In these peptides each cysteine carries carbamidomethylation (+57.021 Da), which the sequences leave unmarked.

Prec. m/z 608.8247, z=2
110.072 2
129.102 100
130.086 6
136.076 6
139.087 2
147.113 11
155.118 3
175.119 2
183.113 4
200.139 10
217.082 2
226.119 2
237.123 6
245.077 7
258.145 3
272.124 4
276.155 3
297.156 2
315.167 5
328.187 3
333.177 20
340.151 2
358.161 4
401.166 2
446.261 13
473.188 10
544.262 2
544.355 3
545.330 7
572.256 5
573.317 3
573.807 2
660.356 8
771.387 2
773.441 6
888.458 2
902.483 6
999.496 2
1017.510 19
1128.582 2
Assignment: AKDEIDVIGEK
Chance of being right: 0.99
PTMs: none | Molecular formula: C52H89N13O20 | Precursor mass error: +0.1 ppm | Intensity explained: 85% | Neutral mass: 1215.635 Da | Residues the ladder does not order: A1-K2
Peak annotations: 129.102 = y1-H2O; 130.086 = y1-NH3; 147.113 = y1; 183.113 = b2-NH3; 200.139 = b2; 217.082 = internal DE-CO; 245.077 = internal DE; 258.145 = y2-H2O; 276.155 = y2; 297.156 = b3-H2O; 315.167 = b3; 328.187 = internal IDV; 333.177 = y3; 340.151 = internal DEI-H2O; 358.161 = internal DEI; 446.261 = y4; 473.188 = internal DEID; 545.330 = y5; 660.356 = y6; 771.387 = b7; 773.441 = y7; 902.483 = y8; 999.496 = y9-H2O; 1017.510 = y9; 1128.582 = y10-NH3

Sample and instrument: Species listed for the study: Spodoptera frugiperda and Trichoplusia ni. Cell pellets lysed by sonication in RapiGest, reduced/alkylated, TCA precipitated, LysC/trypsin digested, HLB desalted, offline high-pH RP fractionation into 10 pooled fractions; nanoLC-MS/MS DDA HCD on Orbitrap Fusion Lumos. The sample: strain: Sf21; material: cells; extract: tryptic peptides, high pH reversed-phase prefractionated; method: MaxQuant Andromeda peak list, HCD FTMS. Proteins were cut into peptides with trypsin. Fragments with a clear isotope pattern were recalculated as singly charged ions.